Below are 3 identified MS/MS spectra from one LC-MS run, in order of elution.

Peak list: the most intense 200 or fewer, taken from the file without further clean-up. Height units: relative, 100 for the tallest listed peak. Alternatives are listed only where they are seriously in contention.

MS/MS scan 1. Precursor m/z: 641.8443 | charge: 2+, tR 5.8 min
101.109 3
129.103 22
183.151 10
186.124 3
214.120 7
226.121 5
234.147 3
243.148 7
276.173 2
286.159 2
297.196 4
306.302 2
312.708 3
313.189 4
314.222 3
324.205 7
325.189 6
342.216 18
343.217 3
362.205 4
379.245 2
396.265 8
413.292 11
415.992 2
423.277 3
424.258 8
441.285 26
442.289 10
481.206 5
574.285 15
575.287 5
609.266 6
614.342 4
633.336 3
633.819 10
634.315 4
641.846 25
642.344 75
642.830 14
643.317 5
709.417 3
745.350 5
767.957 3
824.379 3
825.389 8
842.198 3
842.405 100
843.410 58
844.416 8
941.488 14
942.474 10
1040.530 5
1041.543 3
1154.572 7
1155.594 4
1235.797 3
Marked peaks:
234.147: y(2) +SK
362.205: y(3) +Q
574.285: y(5) +PD
745.350: y(7) +GN
842.405: y(8) +P
1040.530: y(10) +VV
1154.572: y(11) +N
243.148: b(2) +KN
342.216: b(3) +V
441.285: b(4) +V
129.103: y(1)-H2O
825.389: y(8)-NH3
226.121: b(2)-NH3
324.205: b(3)-H2O
325.189: b(3)-NH3
423.277: b(4)-H2O
424.258: b(4)-NH3
101.109: a(1)
314.222: a(3)
413.292: a(4)
633.336: precursor-NH3^2+
641.846: precursor^2+
186.124: internal NV-CO
214.120: internal NV
313.189: internal NVV
481.206: internal PGNPD
609.266: internal PGNPDQ
343.217: b(3) isotope
442.289: b(4) isotope
575.287: y(5) isotope
843.410: y(8) isotope
844.416: y(8) 2nd isotope
Interpretation: KNVVPGNPDQSK, 99%
Order not fixed by the main ion series: G6-N7, P8-D9, S11-K12

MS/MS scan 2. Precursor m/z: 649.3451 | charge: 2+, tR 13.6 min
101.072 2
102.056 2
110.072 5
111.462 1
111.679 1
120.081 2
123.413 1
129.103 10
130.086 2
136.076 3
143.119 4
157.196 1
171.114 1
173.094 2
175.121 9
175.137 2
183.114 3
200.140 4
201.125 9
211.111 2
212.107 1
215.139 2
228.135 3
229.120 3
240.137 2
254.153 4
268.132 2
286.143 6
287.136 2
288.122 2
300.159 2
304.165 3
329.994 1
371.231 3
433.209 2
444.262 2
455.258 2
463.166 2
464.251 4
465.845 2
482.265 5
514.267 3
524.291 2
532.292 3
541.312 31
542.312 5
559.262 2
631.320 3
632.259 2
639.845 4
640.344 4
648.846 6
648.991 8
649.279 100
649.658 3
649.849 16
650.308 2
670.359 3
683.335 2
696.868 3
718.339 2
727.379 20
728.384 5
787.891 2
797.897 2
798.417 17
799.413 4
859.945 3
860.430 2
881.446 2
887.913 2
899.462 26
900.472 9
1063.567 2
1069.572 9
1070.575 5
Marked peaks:
175.121: y(1) +R
444.262: y(4) +PAT
541.312: y(5) +P
670.359: y(6) +E
727.379: y(7) +G
798.417: y(8) +A
899.462: y(9) +T
1069.572: y(11) +GL
229.120: b(2) +EV
286.143: b(3) +G
524.291: y(5)-NH3
881.446: y(9)-H2O
211.111: b(2)-H2O
268.132: b(3)-H2O
482.265: b(5)-H2O
102.056: a(1)
201.125: a(2)
640.344: precursor-H2O^2+
143.119: internal GL-CO
171.114: internal GL
173.094: internal TA
215.139: internal LT
371.231: internal VGLT
542.312: y(5) isotope
728.384: y(7) isotope
799.413: y(8) isotope
900.472: y(9) isotope
1070.575: y(11) isotope
Interpretation: EVGLTAGEPPATR, 99%
Order not fixed by the main ion series: E1-V2, P10-T12

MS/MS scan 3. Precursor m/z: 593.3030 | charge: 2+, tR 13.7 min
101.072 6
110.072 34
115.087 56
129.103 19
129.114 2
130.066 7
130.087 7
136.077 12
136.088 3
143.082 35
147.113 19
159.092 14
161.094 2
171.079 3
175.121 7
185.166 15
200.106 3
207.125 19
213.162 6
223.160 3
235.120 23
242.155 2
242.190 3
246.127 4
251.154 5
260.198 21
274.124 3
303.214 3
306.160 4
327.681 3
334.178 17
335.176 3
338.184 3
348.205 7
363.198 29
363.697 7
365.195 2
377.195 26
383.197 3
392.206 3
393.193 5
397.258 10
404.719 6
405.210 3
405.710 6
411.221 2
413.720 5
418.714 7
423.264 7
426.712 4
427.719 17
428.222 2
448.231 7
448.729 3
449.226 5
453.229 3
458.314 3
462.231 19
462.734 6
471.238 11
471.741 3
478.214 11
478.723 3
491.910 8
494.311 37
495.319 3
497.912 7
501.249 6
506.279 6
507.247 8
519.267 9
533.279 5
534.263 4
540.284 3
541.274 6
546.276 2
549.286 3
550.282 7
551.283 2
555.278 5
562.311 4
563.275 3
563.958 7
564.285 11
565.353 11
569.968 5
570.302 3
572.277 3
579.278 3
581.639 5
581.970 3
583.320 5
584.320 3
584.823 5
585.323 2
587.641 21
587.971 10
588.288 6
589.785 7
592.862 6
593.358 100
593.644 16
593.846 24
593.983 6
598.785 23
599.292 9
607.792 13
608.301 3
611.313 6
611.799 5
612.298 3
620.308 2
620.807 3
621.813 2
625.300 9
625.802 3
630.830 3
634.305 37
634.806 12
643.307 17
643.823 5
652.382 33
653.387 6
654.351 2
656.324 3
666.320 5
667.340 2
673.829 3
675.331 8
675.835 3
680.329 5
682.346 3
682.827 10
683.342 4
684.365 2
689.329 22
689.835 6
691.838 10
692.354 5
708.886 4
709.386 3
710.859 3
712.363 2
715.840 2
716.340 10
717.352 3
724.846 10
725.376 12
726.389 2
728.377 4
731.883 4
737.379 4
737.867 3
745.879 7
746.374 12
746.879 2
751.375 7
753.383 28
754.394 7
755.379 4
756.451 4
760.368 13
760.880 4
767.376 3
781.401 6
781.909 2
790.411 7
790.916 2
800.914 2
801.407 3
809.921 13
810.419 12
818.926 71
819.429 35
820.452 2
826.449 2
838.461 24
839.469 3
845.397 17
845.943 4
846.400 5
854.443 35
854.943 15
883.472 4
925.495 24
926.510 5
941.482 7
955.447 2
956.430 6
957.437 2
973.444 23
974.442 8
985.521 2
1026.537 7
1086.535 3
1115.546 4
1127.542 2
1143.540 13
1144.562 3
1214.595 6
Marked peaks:
175.121: y(1) +R
338.184: y(2) +Y
501.249: y(3) +Y
588.288: y(4) +S
716.340: y(5) +Q
845.397: y(6) +E
973.444: y(7) +Q
1086.535: y(8) +L
213.162: b(2) +VL
955.447: y(7)-H2O
956.430: y(7)-NH3
478.214: y(7)-H2O^2+
667.340: b(6)-H2O
185.166: a(2)
101.072: immonium Q
129.114: immonium R
136.077: immonium Y
846.400: y(6) isotope
957.437: y(7)-NH3 isotope
974.442: y(7) isotope
Interpretation: VLQEQSYYR, 90%
Order not fixed by the main ion series: none
Probably co-isolated: AAGYRPHTSWSAPHIK (3+, m/z 593.64): b(2) 143.082, y(1) 147.113, b(3) 200.106, y(2) 260.198, y(3) 397.258, y(4) 494.311, y(5) 565.353, y(6) 652.382, b(7) 753.383, y(7) 838.461, y(8) 925.495, b(10) 1127.542

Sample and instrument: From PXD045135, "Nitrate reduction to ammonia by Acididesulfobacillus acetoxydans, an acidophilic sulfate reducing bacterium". Sample source (organism): Acididesulfobacillus acetoxydans. Recorded for this sample: strain: DSM 29876; material: cells; medium: anoxic basal medium with glycerol and yeast extract; time: mid-exponential phase; treatment: nitrate as electron acceptor (20 mM nitrate). The digestion used trypsin. Instrument = Orbitrap Exploris 480; fragmentation = HCD.